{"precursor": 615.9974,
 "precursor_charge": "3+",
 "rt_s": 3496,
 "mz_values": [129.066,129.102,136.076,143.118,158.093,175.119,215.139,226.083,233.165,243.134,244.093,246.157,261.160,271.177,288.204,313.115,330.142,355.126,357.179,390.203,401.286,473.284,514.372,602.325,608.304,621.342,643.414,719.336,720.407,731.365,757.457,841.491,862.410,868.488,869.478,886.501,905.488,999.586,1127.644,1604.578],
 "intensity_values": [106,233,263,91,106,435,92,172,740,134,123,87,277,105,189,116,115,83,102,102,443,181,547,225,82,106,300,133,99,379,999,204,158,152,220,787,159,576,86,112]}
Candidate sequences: {"FIESNQQLENEIILR": "secure"}
Mods: none
Calculated mass: 1844.9632 Da
Error: +3.9 ppm
Share of listed intensity explained: 72%
Bonds covered: 11 of 14
Organism: Schistosoma mansoni
Precursor neutral mass: 1844.970 Da
Explained peaks: 175.119 y1, 288.204 y2, 401.286 y3, 514.372 y4, 643.414 y5, 757.457 y6, 886.501 y7, 999.586 y8, 1127.644 y9, 261.160 b2, 390.203 b3, 719.336 b6, 158.093 y1-NH3, 271.177 y2-NH3, 868.488 y7-H2O, 869.478 y7-NH3, 233.165 a2, 215.139 internal IE-CO, 226.083 internal EN-H2O, 243.134 internal IE, 244.093 internal EN, 330.142 internal SNQ, 357.179 internal LEN
Looks chimeric with: AKLESTLDEMEENLAR/3 at m/z 616.97, with 246.157 y2, 473.284 y4, 602.325 y5, 731.365 y6, 862.410 y7

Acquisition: In terms of species, the sample is from Schistosoma mansoni. Conditions of this sample: material: esophageal fragment; time: adult, 45 days after mouse infection. The digest was prepared with trypsin.